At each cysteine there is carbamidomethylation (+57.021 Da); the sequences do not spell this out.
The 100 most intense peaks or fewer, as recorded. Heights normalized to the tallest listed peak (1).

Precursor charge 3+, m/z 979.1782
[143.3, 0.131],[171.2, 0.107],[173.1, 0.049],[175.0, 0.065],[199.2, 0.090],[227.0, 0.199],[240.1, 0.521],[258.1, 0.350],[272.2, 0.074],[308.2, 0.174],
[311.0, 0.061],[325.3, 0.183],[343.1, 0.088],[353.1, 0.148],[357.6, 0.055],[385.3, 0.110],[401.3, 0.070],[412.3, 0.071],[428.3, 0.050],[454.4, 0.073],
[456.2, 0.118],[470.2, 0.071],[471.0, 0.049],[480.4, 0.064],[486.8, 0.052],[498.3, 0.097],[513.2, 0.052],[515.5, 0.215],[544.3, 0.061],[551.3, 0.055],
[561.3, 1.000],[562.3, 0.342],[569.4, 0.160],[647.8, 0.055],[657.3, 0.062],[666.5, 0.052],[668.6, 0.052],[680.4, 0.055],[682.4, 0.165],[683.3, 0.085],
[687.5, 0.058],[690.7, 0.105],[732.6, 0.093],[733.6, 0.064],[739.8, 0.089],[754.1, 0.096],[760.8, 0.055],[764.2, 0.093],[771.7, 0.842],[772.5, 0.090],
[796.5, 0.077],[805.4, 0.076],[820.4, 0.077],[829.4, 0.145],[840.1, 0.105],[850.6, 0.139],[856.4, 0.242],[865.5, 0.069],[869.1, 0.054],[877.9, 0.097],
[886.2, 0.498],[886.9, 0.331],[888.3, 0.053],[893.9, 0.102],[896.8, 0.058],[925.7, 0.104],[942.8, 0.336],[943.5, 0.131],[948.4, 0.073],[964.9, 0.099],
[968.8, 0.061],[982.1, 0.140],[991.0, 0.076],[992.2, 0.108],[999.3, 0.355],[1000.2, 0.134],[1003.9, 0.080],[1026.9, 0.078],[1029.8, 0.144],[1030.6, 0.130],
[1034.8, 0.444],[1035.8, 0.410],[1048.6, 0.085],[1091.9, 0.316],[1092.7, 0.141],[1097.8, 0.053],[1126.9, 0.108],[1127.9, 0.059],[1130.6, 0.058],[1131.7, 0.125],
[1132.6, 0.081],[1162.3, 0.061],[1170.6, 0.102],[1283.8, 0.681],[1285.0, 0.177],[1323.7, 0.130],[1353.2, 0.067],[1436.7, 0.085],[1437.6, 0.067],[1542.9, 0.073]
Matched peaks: 171.2 = b2, 175.0 = y1, 240.1 = b3-H2O, 258.1 = b3, 353.1 = b4-H2O, 515.5 = y10²⁺, 544.3 = y5-NH3, 561.3 = y5, 562.3 = y5 iso1, 569.4 = a6, 687.5 = y13²⁺, 771.7 = y15²⁺, 829.4 = y16²⁺, 886.2 = y17²⁺, 942.8 = y18²⁺, 999.3 = y19²⁺, 1029.8 = y10, 1034.8 = y20²⁺, 1126.9 = y22²⁺
Interpretation: GISLPESALALLNDPANETPKAGDPAFAR (prob. 99%)
PTMs: none
Formula: C129H207N35O43
Monoisotopic mass: 2934.5087 Da
Matched intensity: 40%
Cleavages seen: 13 of 28

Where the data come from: The material is from Methylorubrum extorquens PA1. The sample: strain: PA1; material: bacterial cells. Digest: trypsin. The measurements used Orbitrap Fusion as the mass spectrometer and HCD for fragmentation. Fragments were measured at unit resolution, so match them within 0.5 m/z.